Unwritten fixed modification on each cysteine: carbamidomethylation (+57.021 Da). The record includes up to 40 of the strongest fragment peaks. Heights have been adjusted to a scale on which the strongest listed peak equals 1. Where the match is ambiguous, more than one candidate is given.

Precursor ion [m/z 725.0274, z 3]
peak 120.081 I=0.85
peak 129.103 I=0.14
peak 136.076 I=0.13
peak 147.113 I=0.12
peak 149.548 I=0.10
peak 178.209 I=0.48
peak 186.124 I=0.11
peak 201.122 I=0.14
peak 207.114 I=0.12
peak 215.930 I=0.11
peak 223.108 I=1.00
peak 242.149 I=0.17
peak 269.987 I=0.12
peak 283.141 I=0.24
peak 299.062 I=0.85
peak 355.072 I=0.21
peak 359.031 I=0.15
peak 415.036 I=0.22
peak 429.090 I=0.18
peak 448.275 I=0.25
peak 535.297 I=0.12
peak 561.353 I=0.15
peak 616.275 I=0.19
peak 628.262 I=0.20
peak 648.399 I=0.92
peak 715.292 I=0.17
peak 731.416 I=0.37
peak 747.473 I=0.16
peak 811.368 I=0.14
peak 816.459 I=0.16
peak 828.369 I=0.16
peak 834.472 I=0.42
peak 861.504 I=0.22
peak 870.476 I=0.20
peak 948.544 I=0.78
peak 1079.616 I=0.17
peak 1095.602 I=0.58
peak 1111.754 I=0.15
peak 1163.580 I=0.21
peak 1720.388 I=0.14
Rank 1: SYPGQSEESIFSNVSITTVK - 90%
Modified residues: none | Chemical formula: C95H149N23O35 | Precursor mass error: +0.8 ppm | Matched intensity: 52% | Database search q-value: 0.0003 | Protein: Vacuolar protein sorting-associated protein 16B (LOC113495218, A0A7E5VMY9) | Residues: 36-55 | Measured neutral mass: 2172.060 Da | Order not shown by the fragments: S1-I10, T17-V19
What each peak is: immonium F at 120.081 | y1-18 at 129.103 | immonium Y at 136.076 | y1 at 147.113 | int SI at 201.122 | a2 at 223.108 | int PGQ at 283.141 | y4 at 448.275 | y5 at 561.353 | int PGQSEE at 628.262 | y6 at 648.399 | y7 at 747.473 | y8 at 861.504 | y9 at 948.544 | y10 at 1095.602

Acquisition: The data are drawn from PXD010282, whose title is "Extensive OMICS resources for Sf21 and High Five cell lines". The study covers Spodoptera frugiperda and Trichoplusia ni. Conditions of this sample: strain: High Five; material: cells; extract: tryptic peptides, high pH reversed-phase prefractionated; method: MaxQuant Andromeda peak list, HCD FTMS. Protein digestion was performed with trypsin. The peak lists were processed by MaxQuant, which moves fragments of known charge to their 1+ m/z.